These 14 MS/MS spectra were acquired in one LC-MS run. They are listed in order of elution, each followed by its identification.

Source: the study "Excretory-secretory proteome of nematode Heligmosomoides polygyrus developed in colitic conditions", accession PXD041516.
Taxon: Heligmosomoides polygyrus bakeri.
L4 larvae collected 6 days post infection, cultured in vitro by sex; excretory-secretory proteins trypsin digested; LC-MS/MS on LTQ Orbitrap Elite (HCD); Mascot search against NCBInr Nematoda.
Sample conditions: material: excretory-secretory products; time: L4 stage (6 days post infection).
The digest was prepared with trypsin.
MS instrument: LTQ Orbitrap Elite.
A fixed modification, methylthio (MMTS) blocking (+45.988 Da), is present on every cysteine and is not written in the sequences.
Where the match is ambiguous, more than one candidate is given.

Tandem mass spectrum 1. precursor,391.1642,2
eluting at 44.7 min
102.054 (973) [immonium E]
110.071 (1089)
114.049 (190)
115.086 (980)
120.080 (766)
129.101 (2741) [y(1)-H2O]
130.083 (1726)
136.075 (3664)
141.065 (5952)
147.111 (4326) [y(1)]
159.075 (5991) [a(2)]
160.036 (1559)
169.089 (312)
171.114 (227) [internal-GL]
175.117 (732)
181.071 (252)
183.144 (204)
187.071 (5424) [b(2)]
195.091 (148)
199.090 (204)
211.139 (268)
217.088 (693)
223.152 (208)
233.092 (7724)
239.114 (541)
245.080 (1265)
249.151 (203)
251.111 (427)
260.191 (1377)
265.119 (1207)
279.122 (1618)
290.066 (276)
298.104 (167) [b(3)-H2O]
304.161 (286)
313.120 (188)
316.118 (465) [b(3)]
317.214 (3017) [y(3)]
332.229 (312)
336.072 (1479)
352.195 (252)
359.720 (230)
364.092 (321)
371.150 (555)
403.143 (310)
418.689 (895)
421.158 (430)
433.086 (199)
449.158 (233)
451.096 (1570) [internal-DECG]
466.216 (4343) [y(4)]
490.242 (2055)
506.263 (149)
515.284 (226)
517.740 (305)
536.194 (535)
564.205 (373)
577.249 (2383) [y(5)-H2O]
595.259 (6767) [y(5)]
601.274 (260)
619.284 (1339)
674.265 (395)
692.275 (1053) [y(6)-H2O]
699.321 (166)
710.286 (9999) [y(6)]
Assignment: ADECGLK
Posterior probability: 0.98
Lower-ranked matches: none in contention
Monoisotopic mass: 780.3146 Da
Error: -1.0 ppm
Bonds covered: 5 of 6
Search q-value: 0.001
Protein match: Cystatin domain-containing protein (HPBE_LOCUS12496, A0A183FVV0)

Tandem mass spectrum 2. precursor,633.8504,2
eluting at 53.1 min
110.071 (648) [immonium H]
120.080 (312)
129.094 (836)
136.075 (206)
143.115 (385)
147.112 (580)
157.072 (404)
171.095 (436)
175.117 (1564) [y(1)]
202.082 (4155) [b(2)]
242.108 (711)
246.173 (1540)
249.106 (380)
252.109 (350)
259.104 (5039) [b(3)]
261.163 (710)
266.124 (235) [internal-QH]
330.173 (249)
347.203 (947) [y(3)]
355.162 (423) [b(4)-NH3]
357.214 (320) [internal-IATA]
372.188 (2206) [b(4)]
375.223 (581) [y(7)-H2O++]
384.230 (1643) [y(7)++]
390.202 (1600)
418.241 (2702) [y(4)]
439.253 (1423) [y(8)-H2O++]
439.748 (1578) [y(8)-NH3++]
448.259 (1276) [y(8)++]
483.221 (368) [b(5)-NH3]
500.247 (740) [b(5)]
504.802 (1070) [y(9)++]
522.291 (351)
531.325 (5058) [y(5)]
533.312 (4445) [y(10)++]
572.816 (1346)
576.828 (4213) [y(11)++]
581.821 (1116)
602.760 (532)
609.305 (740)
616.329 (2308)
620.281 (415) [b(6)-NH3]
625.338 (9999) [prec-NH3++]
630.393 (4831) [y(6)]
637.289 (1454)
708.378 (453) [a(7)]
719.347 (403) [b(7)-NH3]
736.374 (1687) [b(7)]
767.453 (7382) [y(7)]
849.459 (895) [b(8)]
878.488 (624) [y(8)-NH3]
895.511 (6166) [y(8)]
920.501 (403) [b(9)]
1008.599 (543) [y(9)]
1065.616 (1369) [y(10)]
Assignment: NSGIQHVIATAR
Posterior probability: 0.99
Lower-ranked matches: none in contention
Monoisotopic mass: 1265.6840 Da
Error: +1.7 ppm
Bonds covered: 10 of 11
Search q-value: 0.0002
Protein match: NAD(P)-binding protein (HPBE_LOCUS7101, A0A183FJC2)

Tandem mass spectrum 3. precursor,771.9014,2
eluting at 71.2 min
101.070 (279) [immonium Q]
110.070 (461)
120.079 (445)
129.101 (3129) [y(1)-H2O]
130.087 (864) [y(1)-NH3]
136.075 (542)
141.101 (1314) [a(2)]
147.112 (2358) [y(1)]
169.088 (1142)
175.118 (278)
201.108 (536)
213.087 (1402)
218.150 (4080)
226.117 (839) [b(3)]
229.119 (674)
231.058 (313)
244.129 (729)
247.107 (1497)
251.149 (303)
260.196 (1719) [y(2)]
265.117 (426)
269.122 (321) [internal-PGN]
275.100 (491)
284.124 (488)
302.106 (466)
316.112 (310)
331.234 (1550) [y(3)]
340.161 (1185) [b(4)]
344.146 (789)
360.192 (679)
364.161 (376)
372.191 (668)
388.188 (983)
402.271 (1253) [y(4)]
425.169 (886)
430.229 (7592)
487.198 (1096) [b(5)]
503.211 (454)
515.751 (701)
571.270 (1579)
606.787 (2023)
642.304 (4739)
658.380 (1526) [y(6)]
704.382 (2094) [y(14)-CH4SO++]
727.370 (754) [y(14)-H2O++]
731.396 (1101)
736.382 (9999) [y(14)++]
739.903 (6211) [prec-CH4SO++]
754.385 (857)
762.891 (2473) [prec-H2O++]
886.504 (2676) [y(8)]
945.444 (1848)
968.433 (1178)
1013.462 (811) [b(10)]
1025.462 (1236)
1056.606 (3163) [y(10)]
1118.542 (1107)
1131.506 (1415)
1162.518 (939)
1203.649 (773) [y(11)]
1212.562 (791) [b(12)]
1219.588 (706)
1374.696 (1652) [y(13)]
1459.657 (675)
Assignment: APGNM(ox)GLLDQQAALK
Posterior probability: 0.99
Lower-ranked matches: none in contention
Monoisotopic mass: 1541.7872 Da
Error: +0.7 ppm
Bonds covered: 12 of 14
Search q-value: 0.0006

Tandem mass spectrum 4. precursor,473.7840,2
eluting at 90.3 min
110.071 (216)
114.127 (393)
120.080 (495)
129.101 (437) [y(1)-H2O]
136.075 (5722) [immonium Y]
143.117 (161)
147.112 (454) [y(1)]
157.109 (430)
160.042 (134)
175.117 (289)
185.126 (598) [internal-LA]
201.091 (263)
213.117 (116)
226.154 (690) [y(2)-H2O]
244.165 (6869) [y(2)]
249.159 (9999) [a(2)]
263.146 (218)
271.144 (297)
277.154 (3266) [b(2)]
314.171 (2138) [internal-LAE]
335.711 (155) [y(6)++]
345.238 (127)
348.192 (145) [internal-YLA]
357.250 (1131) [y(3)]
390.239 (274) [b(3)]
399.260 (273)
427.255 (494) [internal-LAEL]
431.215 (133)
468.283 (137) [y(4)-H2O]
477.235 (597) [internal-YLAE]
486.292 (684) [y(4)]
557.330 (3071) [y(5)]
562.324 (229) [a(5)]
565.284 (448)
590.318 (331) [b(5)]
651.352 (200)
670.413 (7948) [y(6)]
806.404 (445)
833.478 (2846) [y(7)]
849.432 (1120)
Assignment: LYLAELPK
Posterior probability: 0.99
Lower-ranked matches: none in contention
Monoisotopic mass: 945.5535 Da
Error: -0.1 ppm
Bonds covered: 7 of 7
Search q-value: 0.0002
Protein match: DUF148 domain-containing protein (HPBE_LOCUS5814, A0A183FGL7)

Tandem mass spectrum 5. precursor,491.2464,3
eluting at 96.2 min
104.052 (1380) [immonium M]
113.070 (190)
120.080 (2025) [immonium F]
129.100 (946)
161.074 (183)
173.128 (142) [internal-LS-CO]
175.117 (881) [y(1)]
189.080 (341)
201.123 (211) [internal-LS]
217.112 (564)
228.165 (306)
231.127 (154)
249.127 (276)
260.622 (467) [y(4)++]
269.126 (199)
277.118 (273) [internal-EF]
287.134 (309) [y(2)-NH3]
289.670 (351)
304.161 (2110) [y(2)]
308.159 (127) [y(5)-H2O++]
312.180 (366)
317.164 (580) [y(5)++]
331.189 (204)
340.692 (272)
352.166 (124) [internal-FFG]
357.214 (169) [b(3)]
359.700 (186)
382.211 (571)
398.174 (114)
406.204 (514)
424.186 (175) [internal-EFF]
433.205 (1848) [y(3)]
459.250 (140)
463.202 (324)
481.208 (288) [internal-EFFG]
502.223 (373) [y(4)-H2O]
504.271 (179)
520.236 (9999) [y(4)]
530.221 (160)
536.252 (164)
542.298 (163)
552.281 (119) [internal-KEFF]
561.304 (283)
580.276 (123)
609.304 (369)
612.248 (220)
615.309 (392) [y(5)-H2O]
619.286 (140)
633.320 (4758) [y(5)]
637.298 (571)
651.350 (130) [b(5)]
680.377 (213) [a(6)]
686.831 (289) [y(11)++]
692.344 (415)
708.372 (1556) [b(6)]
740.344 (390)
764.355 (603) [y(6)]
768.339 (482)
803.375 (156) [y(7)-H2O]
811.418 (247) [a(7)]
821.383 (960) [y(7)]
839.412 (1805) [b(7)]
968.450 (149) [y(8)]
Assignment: VKEFFGMLSEER
Posterior probability: 0.99
Lower-ranked matches: none in contention
Monoisotopic mass: 1470.7177 Da
Error: -0.2 ppm
Bonds covered: 10 of 11
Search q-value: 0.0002
Protein match: F-BAR domain-containing protein (HPBE_LOCUS9834, A0A3P7ZEG5)

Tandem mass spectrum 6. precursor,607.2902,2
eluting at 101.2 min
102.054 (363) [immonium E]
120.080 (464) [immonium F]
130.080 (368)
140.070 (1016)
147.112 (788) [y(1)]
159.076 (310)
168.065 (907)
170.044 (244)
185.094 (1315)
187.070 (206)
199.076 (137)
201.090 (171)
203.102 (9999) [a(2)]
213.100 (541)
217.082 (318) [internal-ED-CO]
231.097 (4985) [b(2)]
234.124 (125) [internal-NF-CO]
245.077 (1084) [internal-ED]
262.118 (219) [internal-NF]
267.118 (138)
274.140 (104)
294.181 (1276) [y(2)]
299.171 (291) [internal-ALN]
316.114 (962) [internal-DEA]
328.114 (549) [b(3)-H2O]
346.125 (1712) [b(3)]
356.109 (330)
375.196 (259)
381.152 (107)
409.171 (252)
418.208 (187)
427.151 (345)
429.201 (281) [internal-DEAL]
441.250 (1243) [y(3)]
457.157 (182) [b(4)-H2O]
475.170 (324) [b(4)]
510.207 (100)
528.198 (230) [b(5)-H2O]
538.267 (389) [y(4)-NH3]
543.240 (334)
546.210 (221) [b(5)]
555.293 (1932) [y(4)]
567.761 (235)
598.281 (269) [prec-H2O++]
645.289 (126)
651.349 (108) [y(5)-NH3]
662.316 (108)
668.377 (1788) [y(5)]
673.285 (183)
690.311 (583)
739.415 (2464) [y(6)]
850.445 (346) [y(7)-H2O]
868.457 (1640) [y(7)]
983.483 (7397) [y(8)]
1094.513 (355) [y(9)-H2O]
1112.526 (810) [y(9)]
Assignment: TEDEALNFFK
Posterior probability: 0.99
Lower-ranked matches: none in contention
Monoisotopic mass: 1212.5663 Da
Error: -0.3 ppm
Bonds covered: 9 of 9
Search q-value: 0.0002

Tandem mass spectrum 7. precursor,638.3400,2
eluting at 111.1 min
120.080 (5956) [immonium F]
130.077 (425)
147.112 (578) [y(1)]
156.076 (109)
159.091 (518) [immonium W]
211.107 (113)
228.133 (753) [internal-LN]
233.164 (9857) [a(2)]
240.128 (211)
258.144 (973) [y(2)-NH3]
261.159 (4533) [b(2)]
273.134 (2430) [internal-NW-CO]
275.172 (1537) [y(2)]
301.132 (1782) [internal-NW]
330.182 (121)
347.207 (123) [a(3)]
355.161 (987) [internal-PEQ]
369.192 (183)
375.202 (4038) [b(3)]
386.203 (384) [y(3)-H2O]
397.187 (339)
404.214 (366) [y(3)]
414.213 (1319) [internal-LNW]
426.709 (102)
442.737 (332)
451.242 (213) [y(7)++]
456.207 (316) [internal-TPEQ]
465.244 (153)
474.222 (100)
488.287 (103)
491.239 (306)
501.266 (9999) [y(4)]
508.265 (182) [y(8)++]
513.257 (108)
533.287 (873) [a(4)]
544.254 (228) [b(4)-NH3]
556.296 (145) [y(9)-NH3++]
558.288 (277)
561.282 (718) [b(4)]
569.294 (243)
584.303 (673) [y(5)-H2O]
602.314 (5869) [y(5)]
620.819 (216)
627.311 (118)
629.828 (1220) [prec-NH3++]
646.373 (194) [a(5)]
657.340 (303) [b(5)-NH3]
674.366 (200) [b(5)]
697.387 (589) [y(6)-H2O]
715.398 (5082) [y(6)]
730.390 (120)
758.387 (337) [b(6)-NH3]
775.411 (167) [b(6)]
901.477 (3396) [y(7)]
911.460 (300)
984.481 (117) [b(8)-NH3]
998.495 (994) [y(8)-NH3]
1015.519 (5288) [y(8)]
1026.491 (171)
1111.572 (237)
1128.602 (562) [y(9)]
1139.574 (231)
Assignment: FLNWLTPEQK
Posterior probability: 0.99
Lower-ranked matches: none in contention
Monoisotopic mass: 1274.6659 Da
Error: -0.4 ppm
Bonds covered: 9 of 9
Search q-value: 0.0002
Protein match: F-BAR domain-containing protein (HPBE_LOCUS9834, A0A3P7ZEG5)

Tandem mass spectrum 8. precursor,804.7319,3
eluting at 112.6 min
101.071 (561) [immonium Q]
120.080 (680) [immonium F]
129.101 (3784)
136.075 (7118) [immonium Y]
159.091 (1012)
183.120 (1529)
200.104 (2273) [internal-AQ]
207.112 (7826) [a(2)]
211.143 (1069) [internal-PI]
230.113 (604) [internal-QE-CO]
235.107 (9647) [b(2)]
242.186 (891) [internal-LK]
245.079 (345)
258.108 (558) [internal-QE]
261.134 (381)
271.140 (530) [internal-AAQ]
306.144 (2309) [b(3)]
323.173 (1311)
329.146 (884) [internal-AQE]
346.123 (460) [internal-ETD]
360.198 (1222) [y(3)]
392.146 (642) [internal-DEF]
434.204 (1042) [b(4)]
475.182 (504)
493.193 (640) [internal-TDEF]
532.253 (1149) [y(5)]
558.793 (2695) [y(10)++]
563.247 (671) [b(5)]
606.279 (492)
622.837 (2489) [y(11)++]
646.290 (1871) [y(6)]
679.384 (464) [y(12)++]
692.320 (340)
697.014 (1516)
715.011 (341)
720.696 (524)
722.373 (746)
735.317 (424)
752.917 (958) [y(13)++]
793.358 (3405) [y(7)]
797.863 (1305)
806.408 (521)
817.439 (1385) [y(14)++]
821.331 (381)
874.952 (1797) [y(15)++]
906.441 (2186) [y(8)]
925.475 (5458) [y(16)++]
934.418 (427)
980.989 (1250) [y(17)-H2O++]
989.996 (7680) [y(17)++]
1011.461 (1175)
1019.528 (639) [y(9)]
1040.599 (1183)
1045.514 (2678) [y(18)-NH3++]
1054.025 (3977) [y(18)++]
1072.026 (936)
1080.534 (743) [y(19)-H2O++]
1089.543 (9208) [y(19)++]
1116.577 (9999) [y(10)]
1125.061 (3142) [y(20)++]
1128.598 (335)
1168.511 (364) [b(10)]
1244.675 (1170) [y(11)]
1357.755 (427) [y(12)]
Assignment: YAAQETDEFLKPIIFNGDNAR
Posterior probability: 0.99
Lower-ranked matches: none in contention
Monoisotopic mass: 2411.1757 Da
Error: -0.8 ppm
Bonds covered: 17 of 20
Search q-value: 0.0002
Protein match: phosphoglycerate mutase (2,3-diphosphoglycerate-independent) (HPBE_LOCUS16338, A0A183G4B0)

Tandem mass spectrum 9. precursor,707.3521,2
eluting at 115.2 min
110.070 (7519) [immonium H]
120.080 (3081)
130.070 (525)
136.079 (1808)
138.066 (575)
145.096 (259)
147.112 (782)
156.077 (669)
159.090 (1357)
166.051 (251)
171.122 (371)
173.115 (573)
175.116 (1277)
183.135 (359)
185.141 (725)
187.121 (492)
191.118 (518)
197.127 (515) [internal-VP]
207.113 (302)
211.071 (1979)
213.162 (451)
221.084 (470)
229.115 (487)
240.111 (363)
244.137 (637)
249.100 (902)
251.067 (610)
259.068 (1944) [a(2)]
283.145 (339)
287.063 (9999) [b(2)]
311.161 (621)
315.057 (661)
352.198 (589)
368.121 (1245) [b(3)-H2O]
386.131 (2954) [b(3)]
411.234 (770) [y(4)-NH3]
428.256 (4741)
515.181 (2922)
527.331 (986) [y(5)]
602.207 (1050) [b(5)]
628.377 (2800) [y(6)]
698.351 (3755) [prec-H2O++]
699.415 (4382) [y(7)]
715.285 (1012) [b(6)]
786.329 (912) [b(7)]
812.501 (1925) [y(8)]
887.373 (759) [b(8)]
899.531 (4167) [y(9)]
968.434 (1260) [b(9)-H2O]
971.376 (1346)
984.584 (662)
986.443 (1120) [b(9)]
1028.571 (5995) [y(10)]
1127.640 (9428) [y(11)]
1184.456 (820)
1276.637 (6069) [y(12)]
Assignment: HCVESLATVPVGR
Posterior probability: 0.99
Lower-ranked matches: none in contention
Monoisotopic mass: 1412.6904 Da
Error: -0.6 ppm
Bonds covered: 9 of 12
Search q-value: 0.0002
Protein match: GLOBIN domain-containing protein (HPBE_LOCUS208, A0A183F277)

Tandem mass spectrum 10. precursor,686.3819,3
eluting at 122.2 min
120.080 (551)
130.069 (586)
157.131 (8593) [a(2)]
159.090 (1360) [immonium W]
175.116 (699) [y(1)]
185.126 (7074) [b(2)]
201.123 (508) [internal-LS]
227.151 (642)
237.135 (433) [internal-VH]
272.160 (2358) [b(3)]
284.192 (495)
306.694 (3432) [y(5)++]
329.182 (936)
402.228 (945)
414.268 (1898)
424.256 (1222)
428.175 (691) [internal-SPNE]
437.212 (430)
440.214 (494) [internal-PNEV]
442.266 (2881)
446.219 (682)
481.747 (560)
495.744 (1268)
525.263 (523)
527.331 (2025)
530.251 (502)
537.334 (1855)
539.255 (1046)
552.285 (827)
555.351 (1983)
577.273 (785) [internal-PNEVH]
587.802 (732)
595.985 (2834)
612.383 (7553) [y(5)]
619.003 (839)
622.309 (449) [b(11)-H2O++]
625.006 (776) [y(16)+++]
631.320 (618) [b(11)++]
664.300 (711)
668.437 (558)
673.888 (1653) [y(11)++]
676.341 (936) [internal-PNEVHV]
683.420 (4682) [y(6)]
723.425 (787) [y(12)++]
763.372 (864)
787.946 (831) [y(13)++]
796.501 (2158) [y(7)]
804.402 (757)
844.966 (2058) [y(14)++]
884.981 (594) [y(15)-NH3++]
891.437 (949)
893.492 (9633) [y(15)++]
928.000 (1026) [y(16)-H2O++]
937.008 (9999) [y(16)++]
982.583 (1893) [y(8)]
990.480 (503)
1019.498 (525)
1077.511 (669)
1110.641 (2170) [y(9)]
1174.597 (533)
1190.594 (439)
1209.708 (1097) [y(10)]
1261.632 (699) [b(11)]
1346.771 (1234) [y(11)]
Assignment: ALSPNEVHVQWLAPLVQR
Posterior probability: 0.99
Lower-ranked matches: none in contention
Monoisotopic mass: 2056.1218 Da
Error: +1.0 ppm
Bonds covered: 13 of 17
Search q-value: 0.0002

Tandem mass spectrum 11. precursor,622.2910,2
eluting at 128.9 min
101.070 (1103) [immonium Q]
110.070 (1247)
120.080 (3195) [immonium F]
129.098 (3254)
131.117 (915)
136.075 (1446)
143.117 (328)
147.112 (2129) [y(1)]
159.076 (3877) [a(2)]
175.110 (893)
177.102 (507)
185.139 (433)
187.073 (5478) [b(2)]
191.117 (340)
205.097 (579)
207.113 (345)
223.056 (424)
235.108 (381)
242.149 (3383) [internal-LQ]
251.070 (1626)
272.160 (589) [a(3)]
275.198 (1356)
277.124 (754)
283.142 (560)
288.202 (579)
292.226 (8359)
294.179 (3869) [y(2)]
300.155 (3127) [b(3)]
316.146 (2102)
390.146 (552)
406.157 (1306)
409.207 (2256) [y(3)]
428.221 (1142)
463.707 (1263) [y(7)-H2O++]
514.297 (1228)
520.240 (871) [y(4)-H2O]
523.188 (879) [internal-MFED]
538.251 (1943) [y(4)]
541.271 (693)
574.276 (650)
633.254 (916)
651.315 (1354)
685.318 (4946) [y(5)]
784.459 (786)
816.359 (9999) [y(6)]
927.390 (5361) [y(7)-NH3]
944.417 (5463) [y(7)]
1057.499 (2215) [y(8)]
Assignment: DALQMFEDFK
Posterior probability: 0.90
Lower-ranked matches: none in contention
Monoisotopic mass: 1242.5591 Da
Error: +6.7 ppm
Bonds covered: 8 of 9
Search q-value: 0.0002
Protein match: FoP_duplication domain-containing protein (HPBE_LOCUS19138, A0A183GAR9)

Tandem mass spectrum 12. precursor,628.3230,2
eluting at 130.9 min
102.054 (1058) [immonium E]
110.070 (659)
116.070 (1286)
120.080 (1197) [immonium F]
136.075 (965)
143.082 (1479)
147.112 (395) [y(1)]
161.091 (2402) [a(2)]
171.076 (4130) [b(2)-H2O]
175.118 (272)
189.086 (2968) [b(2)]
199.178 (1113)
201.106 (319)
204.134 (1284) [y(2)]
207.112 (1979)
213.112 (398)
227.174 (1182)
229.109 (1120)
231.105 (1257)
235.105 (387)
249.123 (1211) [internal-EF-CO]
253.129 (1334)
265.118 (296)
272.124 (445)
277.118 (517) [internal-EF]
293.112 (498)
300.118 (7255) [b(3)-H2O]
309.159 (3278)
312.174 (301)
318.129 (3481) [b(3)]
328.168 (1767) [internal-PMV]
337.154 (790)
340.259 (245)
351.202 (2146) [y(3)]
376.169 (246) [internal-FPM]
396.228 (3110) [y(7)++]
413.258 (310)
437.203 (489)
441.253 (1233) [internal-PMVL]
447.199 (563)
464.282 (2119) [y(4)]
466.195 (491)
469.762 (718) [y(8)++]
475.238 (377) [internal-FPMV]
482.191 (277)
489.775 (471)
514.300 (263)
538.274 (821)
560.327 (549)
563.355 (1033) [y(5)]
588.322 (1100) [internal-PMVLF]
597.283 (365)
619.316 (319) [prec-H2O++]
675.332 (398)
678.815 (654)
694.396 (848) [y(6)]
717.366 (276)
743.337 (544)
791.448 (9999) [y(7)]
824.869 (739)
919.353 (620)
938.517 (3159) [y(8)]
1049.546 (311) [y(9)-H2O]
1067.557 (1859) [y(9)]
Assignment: STEFPMVLFGK
Posterior probability: 0.99
Lower-ranked matches: none in contention
Monoisotopic mass: 1254.6318 Da
Error: -0.3 ppm
Bonds covered: 9 of 10
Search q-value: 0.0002
Protein match: BPTI/Kunitz inhibitor domain-containing protein (HPBE_LOCUS10356, A0A183FRB2)

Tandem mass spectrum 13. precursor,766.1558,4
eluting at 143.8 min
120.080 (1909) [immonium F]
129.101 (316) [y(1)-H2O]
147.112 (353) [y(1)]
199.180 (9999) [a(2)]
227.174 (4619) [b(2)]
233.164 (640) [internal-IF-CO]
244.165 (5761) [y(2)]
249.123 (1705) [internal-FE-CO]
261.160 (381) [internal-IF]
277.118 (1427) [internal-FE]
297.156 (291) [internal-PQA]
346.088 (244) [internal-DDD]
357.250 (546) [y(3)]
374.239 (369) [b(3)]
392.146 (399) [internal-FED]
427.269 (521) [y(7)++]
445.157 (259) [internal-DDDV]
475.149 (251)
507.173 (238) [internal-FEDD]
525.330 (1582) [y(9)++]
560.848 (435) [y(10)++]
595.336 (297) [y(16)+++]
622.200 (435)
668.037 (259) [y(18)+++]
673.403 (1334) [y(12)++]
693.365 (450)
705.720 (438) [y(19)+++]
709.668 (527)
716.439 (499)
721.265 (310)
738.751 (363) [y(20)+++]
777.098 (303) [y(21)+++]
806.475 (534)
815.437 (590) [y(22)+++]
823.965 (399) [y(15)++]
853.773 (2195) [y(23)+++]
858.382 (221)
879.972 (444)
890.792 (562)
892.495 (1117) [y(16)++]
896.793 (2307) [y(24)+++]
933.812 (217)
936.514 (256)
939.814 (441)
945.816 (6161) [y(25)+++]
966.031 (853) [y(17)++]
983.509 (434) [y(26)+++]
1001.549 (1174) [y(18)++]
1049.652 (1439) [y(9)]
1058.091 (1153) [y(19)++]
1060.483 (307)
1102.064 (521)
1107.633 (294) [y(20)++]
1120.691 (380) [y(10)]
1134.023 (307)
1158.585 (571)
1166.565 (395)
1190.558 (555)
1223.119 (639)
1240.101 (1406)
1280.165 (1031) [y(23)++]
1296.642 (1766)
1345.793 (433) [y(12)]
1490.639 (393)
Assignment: IIFEDDDVLAFHDVSPQAPVHFLVIPK
Posterior probability: 0.99
Lower-ranked matches: none in contention
Monoisotopic mass: 3060.5961 Da
Error: -0.6 ppm
Bonds covered: 19 of 26
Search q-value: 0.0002

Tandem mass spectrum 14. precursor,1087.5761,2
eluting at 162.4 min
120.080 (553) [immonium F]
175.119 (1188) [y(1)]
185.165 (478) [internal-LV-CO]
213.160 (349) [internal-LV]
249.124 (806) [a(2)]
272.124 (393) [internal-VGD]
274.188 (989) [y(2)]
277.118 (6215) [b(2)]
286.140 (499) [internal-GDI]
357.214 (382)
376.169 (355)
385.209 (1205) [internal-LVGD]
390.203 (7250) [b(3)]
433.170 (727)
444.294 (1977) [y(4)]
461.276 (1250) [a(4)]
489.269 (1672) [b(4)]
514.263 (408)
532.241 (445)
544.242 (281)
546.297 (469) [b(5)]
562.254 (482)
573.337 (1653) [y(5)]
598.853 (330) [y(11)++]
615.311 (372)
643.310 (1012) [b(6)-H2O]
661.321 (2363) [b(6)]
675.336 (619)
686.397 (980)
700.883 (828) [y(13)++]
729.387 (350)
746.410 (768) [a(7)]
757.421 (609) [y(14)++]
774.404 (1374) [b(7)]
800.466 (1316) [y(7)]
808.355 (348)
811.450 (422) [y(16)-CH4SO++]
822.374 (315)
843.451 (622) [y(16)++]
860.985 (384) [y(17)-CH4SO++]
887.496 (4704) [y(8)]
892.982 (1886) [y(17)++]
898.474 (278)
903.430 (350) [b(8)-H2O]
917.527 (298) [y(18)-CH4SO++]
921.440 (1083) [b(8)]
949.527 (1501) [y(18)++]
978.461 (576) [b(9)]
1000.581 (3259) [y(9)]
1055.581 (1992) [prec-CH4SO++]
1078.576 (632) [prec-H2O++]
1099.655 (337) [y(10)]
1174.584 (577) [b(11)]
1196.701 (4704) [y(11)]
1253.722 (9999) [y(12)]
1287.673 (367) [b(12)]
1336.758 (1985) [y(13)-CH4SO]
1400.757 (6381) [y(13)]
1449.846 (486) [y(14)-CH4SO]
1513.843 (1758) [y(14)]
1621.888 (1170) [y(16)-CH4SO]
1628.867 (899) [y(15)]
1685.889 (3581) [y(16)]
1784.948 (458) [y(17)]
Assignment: FELVGDIM(ox)GPVLSNIEGLVR
Posterior probability: 0.99
Lower-ranked matches: none in contention
Monoisotopic mass: 2173.1453 Da
Error: -3.5 ppm
Bonds covered: 16 of 19
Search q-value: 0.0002
Protein match: NTR domain-containing protein (HPBE_LOCUS16109, A0A183G3U2)